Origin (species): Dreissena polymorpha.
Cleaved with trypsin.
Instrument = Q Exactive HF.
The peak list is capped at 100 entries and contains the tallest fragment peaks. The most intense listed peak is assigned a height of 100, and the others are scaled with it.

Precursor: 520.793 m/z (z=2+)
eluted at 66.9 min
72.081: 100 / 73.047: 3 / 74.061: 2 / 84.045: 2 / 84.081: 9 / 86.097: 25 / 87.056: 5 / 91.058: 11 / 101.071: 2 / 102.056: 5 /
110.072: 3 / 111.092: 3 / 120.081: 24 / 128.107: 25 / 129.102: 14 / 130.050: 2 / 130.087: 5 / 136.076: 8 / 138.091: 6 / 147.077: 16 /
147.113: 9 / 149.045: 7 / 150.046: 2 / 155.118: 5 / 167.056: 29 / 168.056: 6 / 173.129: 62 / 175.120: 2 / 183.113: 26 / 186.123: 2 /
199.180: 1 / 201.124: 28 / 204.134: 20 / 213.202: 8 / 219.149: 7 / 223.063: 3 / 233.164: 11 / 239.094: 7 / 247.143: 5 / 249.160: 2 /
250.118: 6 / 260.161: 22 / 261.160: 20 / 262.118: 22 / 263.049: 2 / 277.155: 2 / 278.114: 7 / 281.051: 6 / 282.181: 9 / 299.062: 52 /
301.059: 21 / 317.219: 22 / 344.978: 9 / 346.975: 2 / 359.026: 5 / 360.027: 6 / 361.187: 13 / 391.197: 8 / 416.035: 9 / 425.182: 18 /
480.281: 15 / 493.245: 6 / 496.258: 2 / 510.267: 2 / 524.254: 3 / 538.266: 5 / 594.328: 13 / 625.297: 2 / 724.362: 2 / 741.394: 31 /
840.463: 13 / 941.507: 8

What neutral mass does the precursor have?
1039.571 Da, found by subtracting 1.00728 from the m/z and multiplying the difference by 2.

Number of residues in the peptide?
It has 9 residues.

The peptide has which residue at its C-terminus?
Lysine, written K.

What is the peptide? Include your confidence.
1. VTVFNYLGK (confidence 0.99)

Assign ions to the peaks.
y1+ at 147.113; y2+ at 204.134; y3+ at 317.219; y4+ at 480.281; y5+ at 594.328; y6+ at 741.394; y7+ at 840.463; y8+ at 941.507; b2+ at 201.124; b6+ at 724.362; y1-H2O+ at 129.102; y1-NH3+ at 130.087; y2-H2O+ at 186.123; b2-H2O+ at 183.113; b3-H2O+ at 282.181; a2+ at 173.129; internal VF-CO at 219.149; internal VF at 247.143; internal YL-CO at 249.160; internal NY-CO at 250.118; internal FN at 262.118; internal YL at 277.155; internal NY at 278.114; internal VFN at 361.187; internal NYL at 391.197; internal FNY at 425.182; internal VFNY at 524.254; internal FNYL at 538.266; immonium V at 72.081; immonium T at 74.061; immonium K-NH3 at 84.081; immonium L/I at 86.097; immonium N at 87.056; immonium F at 120.081; immonium Y at 136.076

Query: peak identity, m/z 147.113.
Peak at m/z 147.113, assigned y1+: the last residue (K), charge 1+.

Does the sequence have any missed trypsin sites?
Count: 0.

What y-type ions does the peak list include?
y1, y2, y3, y4, y5, y6, y7 and y8.